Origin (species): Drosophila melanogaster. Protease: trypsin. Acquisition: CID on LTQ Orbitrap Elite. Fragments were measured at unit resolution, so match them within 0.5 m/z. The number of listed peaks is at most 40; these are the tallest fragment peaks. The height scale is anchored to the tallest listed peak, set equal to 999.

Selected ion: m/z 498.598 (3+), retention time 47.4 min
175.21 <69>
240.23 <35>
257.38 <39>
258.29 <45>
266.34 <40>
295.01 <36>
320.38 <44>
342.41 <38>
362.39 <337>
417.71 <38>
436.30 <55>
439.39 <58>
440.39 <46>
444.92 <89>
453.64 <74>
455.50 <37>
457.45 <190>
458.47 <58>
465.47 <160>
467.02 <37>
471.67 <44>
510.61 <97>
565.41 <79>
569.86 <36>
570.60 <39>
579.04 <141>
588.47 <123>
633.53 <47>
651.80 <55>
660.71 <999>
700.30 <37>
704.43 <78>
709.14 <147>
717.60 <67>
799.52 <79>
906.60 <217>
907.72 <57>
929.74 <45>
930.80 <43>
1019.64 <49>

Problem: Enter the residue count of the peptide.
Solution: Its length is 13 residues.

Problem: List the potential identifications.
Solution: {"SSYKVPDEILSQK": 0.99}

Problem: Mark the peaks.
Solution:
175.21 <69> [b2+]
240.23 <35> [?]
257.38 <39> [y2-H2O+]
258.29 <45> [y2-NH3+]
266.34 <40> [?]
295.01 <36> [?]
320.38 <44> [?]
342.41 <38> [?]
362.39 <337> [y3+]
417.71 <38> [?]
436.30 <55> [?]
439.39 <58> [?]
440.39 <46> [?]
444.92 <89> [b8-H2O++]
453.64 <74> [?]
455.50 <37> [?]
457.45 <190> [y4-H2O+]
458.47 <58> [?]
465.47 <160> [y8++]
467.02 <37> [?]
471.67 <44> [?]
510.61 <97> [b9++]
565.41 <79> [b5+]
569.86 <36> [?]
570.60 <39> [?]
579.04 <141> [y10++]
588.47 <123> [y5+]
633.53 <47> [?]
651.80 <55> [?]
660.71 <999> [y11++]
700.30 <37> [?]
704.43 <78> [?]
709.14 <147> [?]
717.60 <67> [y6+]
799.52 <79> [?]
906.60 <217> [b8+]
907.72 <57> [b8+ M+1]
929.74 <45> [y8+]
930.80 <43> [?]
1019.64 <49> [b9+]

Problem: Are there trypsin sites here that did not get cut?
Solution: The number of missed sites is 1: after K4.

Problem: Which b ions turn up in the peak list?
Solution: b2, b5, b8 and b9.